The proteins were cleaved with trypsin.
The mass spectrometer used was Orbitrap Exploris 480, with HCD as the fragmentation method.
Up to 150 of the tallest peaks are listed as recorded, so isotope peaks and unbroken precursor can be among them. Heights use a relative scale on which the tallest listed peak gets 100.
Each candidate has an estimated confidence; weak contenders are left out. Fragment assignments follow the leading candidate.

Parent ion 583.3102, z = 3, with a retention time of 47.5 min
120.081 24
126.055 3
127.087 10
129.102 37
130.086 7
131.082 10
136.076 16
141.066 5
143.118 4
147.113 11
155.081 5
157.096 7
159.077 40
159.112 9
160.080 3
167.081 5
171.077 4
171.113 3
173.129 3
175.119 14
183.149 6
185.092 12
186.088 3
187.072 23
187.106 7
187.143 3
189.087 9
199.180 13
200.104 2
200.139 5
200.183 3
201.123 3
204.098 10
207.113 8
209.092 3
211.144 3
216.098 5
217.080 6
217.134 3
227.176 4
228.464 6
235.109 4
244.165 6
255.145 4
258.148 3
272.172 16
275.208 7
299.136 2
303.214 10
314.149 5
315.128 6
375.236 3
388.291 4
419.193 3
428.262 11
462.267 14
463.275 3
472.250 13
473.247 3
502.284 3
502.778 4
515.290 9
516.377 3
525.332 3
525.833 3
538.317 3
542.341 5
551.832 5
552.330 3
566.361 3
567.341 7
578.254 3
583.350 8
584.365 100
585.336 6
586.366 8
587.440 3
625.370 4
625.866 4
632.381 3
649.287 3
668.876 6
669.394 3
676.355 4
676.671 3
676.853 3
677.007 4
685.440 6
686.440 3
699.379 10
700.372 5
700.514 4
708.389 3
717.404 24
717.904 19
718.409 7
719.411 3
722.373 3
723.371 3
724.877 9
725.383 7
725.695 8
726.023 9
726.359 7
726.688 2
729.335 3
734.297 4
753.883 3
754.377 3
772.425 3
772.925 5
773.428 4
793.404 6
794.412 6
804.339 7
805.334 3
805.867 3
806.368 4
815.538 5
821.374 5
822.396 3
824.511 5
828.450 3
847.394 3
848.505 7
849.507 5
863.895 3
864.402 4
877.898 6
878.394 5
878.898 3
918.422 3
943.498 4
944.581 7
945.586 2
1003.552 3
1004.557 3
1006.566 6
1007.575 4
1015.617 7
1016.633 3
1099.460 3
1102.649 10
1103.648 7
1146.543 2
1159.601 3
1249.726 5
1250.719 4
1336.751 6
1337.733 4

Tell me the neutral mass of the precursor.
The value is 1746.909 Da, the product of (m/z − 1.00728) and 3.

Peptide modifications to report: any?
No, there is none to report.

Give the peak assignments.
147.113 y1
275.208 y2
388.291 y3
700.514 y6
815.538 y7
944.581 y8
1015.617 y9
1102.649 y10
551.832 y10++
1249.726 y11
625.370 y11++
1336.751 y12
668.876 y12++
717.404 y13++
187.072 b2
315.128 b3
129.102 y1-H2O
130.086 y1-NH3
772.425 y14-H2O++
772.925 y14-NH3++
159.077 a2
419.193 internal-PSFS
120.081 Imm-F
160.080 a2 isotope
552.330 y10++ isotope
625.866 y11++ isotope
717.904 y13++ isotope
718.409 y13++ 2nd isotope
773.428 y14-NH3++ isotope
945.586 y8 isotope
1103.648 y10 isotope

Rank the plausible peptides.
DAQPSFSAEDIAKIKK, probability 99%
Probable co-eluting peptide: SESQKEDPFNIAEPR, charge 3, m/z 582.95; its peaks: y1 175.119, b2 217.080, y2 272.172, y4 472.250, y5 585.336, y6 699.379, b7 804.339, y8 943.498